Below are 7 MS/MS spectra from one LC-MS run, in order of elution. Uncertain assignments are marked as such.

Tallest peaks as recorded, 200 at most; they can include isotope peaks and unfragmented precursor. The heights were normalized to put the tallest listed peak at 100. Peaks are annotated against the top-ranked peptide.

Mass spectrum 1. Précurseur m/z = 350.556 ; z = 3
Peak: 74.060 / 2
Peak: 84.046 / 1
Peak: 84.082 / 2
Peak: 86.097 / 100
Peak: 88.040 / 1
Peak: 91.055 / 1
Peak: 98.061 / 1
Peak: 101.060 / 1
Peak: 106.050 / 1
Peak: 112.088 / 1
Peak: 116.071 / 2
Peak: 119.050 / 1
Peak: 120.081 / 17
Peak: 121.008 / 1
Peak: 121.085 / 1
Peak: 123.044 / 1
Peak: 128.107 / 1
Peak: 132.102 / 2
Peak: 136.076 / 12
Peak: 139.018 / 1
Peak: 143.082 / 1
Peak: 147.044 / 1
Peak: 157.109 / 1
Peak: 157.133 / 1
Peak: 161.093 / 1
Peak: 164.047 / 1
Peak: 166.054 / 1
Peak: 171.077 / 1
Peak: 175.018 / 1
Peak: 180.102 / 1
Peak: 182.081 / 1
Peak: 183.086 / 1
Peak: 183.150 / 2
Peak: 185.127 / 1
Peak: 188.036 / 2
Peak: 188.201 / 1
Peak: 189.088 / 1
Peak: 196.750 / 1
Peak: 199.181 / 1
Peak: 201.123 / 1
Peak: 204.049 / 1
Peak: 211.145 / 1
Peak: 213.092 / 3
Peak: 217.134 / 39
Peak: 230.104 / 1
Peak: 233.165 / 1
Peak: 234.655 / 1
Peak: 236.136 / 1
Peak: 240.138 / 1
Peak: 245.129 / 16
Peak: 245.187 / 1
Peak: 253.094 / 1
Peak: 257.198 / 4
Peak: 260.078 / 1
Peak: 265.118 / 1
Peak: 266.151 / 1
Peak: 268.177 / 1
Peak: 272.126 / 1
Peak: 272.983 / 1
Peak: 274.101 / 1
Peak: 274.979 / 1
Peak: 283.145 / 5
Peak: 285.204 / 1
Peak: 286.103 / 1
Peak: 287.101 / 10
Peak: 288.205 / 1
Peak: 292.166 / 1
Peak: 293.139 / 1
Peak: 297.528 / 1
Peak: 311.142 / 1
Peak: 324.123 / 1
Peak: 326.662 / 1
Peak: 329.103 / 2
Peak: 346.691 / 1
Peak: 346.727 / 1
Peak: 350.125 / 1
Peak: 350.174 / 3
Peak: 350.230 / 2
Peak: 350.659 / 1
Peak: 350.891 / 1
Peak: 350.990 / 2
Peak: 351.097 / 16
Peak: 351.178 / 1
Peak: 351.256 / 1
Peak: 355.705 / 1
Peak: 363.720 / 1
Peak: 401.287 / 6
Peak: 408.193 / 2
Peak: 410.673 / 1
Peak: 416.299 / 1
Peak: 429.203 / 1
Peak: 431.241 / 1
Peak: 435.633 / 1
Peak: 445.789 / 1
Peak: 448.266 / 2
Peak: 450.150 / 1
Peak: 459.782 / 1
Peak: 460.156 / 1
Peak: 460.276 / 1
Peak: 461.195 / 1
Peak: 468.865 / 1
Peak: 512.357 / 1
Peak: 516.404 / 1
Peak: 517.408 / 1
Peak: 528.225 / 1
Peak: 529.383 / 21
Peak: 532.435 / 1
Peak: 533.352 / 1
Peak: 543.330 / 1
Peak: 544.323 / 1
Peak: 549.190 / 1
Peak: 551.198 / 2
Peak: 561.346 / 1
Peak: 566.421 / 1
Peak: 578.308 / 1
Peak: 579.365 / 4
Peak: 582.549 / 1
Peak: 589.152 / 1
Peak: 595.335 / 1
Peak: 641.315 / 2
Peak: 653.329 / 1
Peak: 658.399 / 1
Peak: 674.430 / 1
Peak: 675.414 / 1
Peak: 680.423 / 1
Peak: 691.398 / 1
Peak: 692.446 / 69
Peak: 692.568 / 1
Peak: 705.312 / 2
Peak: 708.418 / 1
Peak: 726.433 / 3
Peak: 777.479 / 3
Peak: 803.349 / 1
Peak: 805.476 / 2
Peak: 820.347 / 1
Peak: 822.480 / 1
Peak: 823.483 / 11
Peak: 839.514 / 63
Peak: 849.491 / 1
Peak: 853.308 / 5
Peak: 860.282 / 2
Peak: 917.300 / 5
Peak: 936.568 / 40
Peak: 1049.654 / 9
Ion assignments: 86.097 [imm. L/I], 692.446 [y5], 839.514 [y6], 936.568 [y7], 217.134 [internal-PF-CO], 529.383 [y4], 120.081 [imm. F], 245.129 [internal-PF], 136.076 [imm. Y], 1049.654 [precursor], 401.287 [y3], 283.145 [internal-FY-CO], 777.479 [a6], 132.102 [y1], 448.266 [internal-YKR], 84.082 [imm. K-NH3], 805.476 [b6], 183.150 [a2], 408.193 [internal-PFY], 595.335 [internal-FYKR], 346.727 [y5++], 675.414 [y5-NH3], 292.166 [internal-YK], 512.357 [y4-NH3], 121.085 [imm. F M+1], 460.276 [y7-NH3++], 211.145 [b2], 245.187 [y2], 311.142 [internal-FY], 112.088 [imm. R-NH3], 285.204 [internal-KR], 459.782 [b7++]
ID: LPFYKRIL
Certainty: 0.98
Mods: none; Protein: E3 ubiquitin-protein ligase Itchy homolog (ITCH, Q96J02); Measured neutral mass: 1048.646 Da

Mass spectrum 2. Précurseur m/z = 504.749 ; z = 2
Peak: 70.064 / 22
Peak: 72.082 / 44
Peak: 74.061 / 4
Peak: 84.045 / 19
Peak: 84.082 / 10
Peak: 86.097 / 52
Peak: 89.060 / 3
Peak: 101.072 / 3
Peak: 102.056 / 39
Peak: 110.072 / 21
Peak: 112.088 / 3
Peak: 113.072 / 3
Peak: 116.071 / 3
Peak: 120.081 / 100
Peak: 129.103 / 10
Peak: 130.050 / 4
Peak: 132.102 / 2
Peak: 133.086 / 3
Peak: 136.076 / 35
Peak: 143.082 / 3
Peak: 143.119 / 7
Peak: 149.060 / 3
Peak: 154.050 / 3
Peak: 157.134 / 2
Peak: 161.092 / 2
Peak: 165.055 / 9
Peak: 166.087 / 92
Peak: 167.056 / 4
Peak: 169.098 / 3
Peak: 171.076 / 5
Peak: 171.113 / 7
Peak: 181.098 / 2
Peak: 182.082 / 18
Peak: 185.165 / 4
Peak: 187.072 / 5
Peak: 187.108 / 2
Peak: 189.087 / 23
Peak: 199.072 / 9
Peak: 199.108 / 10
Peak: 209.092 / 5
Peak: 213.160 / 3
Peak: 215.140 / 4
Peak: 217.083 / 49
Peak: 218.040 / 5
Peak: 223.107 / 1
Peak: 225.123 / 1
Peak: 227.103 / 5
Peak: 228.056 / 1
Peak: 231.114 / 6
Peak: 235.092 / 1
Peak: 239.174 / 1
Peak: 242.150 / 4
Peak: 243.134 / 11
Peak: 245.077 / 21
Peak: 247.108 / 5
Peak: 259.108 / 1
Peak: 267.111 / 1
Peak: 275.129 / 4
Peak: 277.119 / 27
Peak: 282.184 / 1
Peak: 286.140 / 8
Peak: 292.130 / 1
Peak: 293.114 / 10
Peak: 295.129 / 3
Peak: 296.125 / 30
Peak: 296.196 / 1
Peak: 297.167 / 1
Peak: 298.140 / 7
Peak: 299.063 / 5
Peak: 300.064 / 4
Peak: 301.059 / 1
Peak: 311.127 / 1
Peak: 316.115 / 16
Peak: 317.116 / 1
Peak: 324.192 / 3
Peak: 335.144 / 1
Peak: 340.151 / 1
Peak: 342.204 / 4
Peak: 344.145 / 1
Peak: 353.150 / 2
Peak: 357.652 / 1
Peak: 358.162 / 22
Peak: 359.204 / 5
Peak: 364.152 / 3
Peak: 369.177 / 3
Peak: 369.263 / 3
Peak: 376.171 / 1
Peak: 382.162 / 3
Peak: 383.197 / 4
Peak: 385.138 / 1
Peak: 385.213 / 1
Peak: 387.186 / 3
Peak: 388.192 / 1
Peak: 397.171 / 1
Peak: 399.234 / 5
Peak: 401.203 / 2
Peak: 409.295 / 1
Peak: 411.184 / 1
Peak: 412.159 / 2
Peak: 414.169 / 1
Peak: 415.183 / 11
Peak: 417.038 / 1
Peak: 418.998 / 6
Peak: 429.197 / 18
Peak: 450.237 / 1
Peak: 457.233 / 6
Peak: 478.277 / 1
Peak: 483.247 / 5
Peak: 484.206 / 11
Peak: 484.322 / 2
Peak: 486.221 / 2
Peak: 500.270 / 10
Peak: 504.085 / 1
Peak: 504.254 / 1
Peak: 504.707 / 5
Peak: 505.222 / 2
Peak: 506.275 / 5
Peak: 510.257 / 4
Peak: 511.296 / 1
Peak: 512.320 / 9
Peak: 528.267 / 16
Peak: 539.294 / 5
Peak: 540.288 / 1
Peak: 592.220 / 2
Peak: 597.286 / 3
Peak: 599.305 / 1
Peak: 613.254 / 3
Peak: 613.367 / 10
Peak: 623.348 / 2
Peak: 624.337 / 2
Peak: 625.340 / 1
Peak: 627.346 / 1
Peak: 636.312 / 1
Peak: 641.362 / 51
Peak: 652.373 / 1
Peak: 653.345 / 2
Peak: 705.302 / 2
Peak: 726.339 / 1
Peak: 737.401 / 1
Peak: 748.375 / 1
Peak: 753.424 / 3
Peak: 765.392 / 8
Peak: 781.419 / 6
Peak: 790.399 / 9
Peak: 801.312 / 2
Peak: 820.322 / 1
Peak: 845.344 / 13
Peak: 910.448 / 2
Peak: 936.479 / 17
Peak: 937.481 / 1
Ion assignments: 120.081 [imm. F], 166.087 [y1], 86.097 [imm. L/I], 72.082 [imm. V], 102.056 [imm. E], 277.119 [y2-H2O], 358.162 [internal-DEL], 84.045 [imm. E-H2O], 429.197 [internal-ADEL], 316.115 [internal-ADE], 528.267 [b5], 415.183 [b4], 500.270 [a5], 286.140 [b3], 143.119 [a2], 171.113 [b2], 457.233 [internal-DELV], 342.204 [internal-ELV], 510.257 [b5-H2O], 387.186 [a4], 382.162 [y3], 295.129 [y2], 364.152 [y3-H2O], 324.192 [internal-ELV-H2O], 340.151 [internal-DEL-H2O], 397.171 [b4-H2O], 388.192 [a4 M+1], 317.116 [internal-ADE M+1]
ID: VADELVSEF
Certainty: 0.95
Mods: none; Protein: Transcription factor Dp-2 (TFDP2, Q14188); Measured neutral mass: 1007.483 Da

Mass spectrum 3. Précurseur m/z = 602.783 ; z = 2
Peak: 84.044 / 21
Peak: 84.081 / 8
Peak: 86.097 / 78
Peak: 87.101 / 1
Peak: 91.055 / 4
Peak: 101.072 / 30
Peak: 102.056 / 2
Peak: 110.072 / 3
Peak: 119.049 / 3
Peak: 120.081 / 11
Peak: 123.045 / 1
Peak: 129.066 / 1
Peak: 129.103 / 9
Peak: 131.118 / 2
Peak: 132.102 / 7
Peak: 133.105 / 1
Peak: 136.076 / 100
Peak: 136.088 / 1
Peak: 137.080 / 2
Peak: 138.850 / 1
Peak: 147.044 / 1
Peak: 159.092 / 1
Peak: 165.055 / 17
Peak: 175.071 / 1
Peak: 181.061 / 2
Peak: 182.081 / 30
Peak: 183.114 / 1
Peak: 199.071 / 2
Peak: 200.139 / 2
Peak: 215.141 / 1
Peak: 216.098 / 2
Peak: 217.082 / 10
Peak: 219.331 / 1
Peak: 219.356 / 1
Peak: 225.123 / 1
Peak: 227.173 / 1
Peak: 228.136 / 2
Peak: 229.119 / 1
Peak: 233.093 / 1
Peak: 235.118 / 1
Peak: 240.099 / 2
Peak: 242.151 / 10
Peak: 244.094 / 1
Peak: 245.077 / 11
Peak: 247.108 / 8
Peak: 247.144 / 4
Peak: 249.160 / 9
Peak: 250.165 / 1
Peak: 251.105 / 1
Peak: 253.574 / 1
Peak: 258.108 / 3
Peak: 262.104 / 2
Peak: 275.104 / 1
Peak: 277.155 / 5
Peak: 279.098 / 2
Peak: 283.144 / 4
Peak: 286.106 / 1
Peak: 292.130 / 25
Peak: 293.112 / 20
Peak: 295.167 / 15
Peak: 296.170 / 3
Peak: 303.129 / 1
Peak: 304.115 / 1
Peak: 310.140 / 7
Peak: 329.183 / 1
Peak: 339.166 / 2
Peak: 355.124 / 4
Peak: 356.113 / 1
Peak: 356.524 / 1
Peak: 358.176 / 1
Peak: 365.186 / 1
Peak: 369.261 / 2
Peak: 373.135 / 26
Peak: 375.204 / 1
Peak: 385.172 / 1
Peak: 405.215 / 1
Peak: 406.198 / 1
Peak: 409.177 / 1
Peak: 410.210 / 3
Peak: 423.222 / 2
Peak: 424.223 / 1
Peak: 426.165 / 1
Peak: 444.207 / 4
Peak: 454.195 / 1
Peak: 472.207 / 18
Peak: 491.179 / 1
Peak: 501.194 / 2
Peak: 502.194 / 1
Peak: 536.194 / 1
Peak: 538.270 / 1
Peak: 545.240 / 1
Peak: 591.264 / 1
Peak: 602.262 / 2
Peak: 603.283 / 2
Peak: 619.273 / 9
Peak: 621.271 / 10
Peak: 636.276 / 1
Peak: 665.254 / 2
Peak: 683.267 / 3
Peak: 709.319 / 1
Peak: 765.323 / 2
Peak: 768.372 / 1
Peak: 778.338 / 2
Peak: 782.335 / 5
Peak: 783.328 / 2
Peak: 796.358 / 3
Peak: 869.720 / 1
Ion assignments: 136.076 [imm. Y], 86.097 [imm. L/I], 101.072 [imm. Q], 182.081 [y1], 373.135 [b3], 292.130 [y2-H2O], 84.044 [imm. E-H2O], 293.112 [y2-NH3], 472.207 [b4], 245.077 [b2], 120.081 [imm. F], 217.082 [a2], 242.151 [internal-IQ], 619.273 [b5], 249.160 [internal-YI-CO], 310.140 [y2], 277.155 [internal-YI], 782.335 [b6], 355.124 [b3-H2O], 444.207 [a4], 247.144 [internal-VF], 258.108 [internal-EQ], 410.210 [internal-VFY], 228.136 [internal-QV], 137.080 [imm. Y M+1], 423.222 [y3], 200.139 [internal-QV-CO], 102.056 [imm. E], 240.099 [internal-EQ-H2O], 406.198 [y3-NH3], 375.204 [internal-QVF], 405.215 [y3-H2O], 454.195 [b4-H2O], 87.101 [imm. L/I M+1], 538.270 [internal-QVFY], 356.113 [b3-NH3], 424.223 [internal-FYI], 250.165 [internal-YI-CO M+1]
ID: DEQVFYIQY
Certainty: 0.99
Mods: none; Protein: Mediator of RNA polymerase II transcription subunit 13-like (MED13L, Q71F56); Measured neutral mass: 1203.551 Da

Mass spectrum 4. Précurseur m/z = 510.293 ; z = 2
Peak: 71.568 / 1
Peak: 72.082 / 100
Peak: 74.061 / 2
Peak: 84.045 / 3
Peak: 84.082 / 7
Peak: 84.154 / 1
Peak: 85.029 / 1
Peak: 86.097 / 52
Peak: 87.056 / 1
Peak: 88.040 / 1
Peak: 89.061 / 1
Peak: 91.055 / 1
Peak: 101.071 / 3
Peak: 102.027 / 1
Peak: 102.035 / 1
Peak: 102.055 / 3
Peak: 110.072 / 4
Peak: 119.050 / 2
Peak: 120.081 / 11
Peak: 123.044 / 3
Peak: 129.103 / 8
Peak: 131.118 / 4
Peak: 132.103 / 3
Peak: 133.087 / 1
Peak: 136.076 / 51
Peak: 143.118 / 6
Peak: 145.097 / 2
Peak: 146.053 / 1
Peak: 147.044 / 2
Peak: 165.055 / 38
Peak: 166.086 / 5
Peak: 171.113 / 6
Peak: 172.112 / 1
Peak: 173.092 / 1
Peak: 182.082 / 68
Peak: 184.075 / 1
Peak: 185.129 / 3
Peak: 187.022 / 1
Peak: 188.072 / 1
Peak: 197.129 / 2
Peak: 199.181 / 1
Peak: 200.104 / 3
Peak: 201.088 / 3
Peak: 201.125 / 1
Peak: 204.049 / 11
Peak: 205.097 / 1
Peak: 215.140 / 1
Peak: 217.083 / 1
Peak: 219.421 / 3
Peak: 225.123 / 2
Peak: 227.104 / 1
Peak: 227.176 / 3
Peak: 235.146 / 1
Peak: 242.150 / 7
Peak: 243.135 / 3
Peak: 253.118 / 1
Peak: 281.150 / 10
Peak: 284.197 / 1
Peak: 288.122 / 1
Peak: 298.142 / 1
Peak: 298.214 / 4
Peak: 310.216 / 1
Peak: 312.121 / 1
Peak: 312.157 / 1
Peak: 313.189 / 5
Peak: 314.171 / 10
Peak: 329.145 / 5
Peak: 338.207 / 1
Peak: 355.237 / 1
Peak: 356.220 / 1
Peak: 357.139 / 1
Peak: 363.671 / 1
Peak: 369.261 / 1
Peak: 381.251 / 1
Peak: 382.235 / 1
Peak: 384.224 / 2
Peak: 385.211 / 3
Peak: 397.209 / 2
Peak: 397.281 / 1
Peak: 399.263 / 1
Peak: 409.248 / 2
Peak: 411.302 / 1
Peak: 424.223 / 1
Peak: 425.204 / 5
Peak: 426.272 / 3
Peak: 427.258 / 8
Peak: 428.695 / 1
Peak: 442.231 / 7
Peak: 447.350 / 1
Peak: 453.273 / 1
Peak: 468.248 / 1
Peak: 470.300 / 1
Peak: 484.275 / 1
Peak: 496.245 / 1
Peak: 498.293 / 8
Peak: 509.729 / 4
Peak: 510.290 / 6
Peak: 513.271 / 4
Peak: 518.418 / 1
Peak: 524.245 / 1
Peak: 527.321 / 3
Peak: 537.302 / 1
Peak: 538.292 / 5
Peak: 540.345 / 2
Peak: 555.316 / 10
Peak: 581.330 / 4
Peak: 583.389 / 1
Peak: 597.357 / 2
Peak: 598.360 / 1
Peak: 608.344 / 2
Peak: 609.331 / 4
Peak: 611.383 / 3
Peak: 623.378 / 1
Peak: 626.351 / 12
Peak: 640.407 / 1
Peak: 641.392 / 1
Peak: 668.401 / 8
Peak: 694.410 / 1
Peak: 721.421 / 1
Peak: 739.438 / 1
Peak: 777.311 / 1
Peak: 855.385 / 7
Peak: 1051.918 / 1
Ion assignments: 72.082 [imm. V], 182.082 [y1], 86.097 [imm. L/I], 136.076 [imm. Y], 281.150 [y2], 314.171 [internal-AEL], 555.316 [b5], 668.401 [b6], 427.258 [internal-AELL], 442.231 [b4], 242.150 [b2], 143.118 [internal-AV-CO], 510.290 [precursor++], 171.113 [internal-AV], 425.204 [b4-NH3], 538.292 [b5-NH3], 329.145 [internal-QAE], 313.189 [b3], 298.214 [internal-LLA], 101.071 [imm. Q], 84.045 [imm. E-H2O], 102.055 [imm. E], 527.321 [a5], 227.176 [internal-LL], 185.129 [internal-LA], 200.104 [internal-QA], 243.135 [internal-EL], 201.088 [internal-AE], 225.123 [b2-NH3], 739.438 [b7], 284.197 [internal-LAV], 721.421 [b7-H2O], 537.302 [b5-H2O], 338.207 [internal-ELL-H2O], 356.220 [internal-ELL], 640.407 [a6], 424.223 [b4-H2O], 215.140 [internal-EL-CO], 199.181 [internal-LL-CO], 173.092 [internal-AE-CO], 397.281 [internal-LLAV]
ID: LQAELLAVY
Certainty: 0.98
Mods: none; Protein: ARF GTPase-activating protein GIT2 (GIT2, Q14161); Measured neutral mass: 1018.571 Da

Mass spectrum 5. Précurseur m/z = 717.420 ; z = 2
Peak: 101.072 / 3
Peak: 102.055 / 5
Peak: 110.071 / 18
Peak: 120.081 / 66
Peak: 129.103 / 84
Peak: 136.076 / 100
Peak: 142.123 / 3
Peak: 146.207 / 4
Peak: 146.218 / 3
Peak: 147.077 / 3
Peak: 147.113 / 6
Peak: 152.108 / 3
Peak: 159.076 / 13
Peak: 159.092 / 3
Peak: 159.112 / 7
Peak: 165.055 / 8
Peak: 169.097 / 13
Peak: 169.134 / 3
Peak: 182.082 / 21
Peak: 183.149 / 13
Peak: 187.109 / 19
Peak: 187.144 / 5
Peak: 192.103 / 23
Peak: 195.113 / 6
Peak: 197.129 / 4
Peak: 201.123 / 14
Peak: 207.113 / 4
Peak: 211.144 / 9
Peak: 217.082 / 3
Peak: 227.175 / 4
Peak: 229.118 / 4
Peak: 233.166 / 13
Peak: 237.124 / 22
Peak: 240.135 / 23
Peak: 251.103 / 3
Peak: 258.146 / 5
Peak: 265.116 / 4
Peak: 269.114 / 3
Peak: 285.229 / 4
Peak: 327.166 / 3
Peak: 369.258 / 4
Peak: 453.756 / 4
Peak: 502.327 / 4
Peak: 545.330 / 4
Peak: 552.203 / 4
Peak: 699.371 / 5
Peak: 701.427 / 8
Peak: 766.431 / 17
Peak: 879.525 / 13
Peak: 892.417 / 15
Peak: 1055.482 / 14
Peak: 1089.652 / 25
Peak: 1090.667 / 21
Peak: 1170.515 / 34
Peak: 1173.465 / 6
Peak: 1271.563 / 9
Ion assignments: no assignments
ID: unassigned
Measured neutral mass: 1432.825 Da

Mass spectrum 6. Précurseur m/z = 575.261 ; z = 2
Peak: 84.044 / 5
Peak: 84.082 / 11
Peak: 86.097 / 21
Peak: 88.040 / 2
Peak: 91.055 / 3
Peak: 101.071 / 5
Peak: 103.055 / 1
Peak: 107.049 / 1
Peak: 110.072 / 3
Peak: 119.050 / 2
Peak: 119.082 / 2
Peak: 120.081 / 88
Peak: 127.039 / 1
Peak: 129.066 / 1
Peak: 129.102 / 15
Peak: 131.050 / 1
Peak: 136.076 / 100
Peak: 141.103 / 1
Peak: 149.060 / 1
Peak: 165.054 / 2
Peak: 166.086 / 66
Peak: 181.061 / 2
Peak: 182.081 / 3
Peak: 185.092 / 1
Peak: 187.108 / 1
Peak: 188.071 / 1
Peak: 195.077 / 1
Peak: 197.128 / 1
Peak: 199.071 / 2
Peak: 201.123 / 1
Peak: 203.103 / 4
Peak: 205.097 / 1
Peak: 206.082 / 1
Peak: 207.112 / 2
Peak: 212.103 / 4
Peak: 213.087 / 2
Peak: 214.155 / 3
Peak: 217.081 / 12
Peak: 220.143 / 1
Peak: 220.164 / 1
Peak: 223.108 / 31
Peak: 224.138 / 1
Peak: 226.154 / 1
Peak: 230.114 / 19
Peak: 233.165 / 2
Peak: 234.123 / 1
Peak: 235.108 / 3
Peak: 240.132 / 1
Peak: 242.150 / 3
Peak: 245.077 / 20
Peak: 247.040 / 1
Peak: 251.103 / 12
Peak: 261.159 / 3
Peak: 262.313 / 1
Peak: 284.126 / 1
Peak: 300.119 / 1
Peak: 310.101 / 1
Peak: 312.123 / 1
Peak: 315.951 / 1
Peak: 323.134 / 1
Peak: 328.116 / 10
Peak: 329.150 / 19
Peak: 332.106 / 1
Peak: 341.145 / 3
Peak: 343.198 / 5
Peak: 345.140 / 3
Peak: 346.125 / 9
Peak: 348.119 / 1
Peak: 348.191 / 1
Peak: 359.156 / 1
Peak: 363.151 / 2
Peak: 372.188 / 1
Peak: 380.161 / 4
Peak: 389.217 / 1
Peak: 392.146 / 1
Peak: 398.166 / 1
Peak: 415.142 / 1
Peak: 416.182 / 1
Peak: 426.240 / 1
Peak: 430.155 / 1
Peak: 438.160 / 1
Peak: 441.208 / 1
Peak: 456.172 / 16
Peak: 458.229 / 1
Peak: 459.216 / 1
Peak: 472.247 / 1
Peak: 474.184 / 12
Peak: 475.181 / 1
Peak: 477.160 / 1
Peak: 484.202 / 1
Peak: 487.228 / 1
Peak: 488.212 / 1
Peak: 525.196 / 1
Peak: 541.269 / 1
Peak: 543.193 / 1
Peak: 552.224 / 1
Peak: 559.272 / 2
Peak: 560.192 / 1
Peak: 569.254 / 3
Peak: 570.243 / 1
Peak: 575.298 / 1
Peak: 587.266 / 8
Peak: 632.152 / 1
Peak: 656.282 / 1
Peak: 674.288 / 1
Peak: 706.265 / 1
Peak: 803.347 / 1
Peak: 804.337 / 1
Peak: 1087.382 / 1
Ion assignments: 136.076 [imm. Y], 120.081 [imm. F], 166.086 [y1], 223.108 [internal-SY-CO], 86.097 [imm. L/I], 245.077 [b2], 329.150 [y2], 230.114 [internal-TQ], 456.172 [b4-H2O], 251.103 [internal-SY], 217.081 [a2], 474.184 [b4], 328.116 [b3-H2O], 346.125 [b3], 587.266 [b5], 101.071 [imm. Q], 343.198 [internal-TQI], 84.044 [imm. E-H2O], 212.103 [internal-TQ-H2O], 214.155 [internal-QI-CO], 341.145 [internal-ETQ-H2O], 569.254 [b5-H2O], 235.108 [internal-FS], 242.150 [internal-QI], 261.159 [internal-IF], 559.272 [a5], 88.040 [a1], 233.165 [internal-IF-CO], 207.112 [internal-FS-CO], 570.243 [b5-NH3], 348.191 [internal-IFS], 359.156 [internal-ETQ], 804.337 [b7-NH3], 389.217 [internal-QIF], 416.182 [y3]
ID: DETQIFSYF
Certainty: 0.95
Mods: none; Protein: MKI67 FHA domain-interacting nucleolar phosphoprotein (NIFK, Q9BYG3); Measured neutral mass: 1148.507 Da

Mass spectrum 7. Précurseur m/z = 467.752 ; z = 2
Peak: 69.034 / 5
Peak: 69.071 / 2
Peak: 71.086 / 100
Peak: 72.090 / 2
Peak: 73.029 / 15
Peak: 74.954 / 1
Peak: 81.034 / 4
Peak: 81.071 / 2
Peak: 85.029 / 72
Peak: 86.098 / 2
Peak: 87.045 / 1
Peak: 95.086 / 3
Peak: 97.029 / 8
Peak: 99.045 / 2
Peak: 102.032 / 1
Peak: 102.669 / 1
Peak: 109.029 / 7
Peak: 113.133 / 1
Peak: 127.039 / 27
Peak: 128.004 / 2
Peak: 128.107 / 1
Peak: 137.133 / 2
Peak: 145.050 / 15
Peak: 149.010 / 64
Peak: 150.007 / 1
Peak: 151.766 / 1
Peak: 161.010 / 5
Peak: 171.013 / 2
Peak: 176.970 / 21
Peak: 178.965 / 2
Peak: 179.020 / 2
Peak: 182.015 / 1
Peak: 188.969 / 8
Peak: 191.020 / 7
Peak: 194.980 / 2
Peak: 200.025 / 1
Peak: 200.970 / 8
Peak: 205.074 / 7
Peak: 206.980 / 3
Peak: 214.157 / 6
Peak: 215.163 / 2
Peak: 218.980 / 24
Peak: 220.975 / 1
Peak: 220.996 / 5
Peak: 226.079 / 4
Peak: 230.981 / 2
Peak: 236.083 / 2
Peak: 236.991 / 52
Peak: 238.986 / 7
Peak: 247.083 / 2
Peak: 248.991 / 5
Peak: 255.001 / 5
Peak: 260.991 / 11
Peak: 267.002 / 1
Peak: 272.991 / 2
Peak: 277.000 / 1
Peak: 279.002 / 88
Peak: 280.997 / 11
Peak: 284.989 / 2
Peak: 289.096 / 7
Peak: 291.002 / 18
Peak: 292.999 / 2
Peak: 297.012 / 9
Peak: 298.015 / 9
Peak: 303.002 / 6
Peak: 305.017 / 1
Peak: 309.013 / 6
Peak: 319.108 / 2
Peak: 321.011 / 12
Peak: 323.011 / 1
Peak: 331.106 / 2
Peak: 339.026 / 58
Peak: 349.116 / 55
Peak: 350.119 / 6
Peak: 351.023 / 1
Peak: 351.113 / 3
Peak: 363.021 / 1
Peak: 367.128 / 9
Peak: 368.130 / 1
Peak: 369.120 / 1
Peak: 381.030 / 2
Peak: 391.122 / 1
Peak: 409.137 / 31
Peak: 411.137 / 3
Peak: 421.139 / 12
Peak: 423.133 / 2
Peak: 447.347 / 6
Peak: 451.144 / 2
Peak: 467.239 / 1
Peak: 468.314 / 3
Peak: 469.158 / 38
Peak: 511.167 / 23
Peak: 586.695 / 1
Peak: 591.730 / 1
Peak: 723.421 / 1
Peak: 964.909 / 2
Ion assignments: no assignments
ID: not identified
Measured neutral mass: 933.489 Da

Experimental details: Species sampled: Homo sapiens. The sample: extract: MHC class I immunoprecipitated peptides. Was there a digestion step? No, the peptides were measured without protease treatment. Measurements were performed with orbitrap as the instrument.